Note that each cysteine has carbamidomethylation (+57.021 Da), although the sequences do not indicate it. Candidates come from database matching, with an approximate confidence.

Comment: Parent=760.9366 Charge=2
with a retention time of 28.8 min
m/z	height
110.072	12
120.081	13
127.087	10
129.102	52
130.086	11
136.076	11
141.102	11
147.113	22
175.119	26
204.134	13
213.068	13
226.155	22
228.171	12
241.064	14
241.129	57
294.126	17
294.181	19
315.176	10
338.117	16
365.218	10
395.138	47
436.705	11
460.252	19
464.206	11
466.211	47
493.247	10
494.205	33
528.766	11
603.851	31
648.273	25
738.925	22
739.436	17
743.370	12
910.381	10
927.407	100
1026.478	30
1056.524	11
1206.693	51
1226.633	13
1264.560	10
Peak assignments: no assignments
Peptide: no confident match

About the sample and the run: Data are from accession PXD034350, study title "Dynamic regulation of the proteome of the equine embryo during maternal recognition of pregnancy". Taxonomy: Equus caballus. Recorded for this sample: material: embryo (conceptus). Cleaved with trypsin. Instrument: Q Exactive HF; fragmentation: HCD.